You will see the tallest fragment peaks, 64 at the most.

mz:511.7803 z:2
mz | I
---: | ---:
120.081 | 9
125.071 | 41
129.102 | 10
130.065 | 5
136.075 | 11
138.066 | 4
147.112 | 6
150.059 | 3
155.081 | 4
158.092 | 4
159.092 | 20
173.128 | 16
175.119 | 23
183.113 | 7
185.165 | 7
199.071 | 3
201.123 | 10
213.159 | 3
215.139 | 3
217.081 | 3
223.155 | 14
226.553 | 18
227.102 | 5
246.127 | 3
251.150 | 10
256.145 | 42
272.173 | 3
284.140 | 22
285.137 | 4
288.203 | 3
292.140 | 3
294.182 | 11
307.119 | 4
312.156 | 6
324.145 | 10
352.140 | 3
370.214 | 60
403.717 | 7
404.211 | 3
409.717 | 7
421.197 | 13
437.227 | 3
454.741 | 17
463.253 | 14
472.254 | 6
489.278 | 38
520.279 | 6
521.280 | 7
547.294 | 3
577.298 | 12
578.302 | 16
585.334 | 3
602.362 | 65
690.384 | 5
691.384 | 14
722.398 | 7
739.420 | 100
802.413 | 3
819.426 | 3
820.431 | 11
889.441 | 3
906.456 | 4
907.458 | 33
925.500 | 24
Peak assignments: 175.119 [y1+] | 288.203 [y2+] | 489.278 [y4+] | 602.362 [y5+] | 739.420 [y6+] | 370.214 [y6++] | 925.500 [y7+] | 463.253 [y7++] | 284.140 [b2+] | 421.197 [b3+] | 158.092 [y1-NH3+] | 472.254 [y4-NH3+] | 585.334 [y5-NH3+] | 722.398 [y6-NH3+] | 454.741 [y7-NH3++] | 256.145 [a2+] | 173.128 [int(SI-CO)] | 183.113 [int(SI-H2O)] | 201.123 [int(SI)] | 223.155 [int(HI-CO)] | 251.150 [int(HI)] | 324.145 [int(WH)] | 437.227 [int(WHI)] | 159.092 [W immonium]
Best hit: PWHINSIR
Certainty: 99%
Could also be: n/a
Molecular formula: C47H71N15O11; Calculated monoisotopic mass: 1021.5457 Da; Error: +0.3 ppm; Explained intensity: 63%; Backbone bonds with an ion: 6 of 7; Protein: LuxR family transcriptional regulator (CBS1_07530, A0ABX5QSV3); Protein positions: 338-345; Neutral mass: 1021.546 Da

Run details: Derived from Fervidobacterium changbaicum. Recorded for this sample: strain: CBS-1; genome: CP026721. Cleavage enzyme: trypsin. MS instrument: Orbitrap Exploris 480.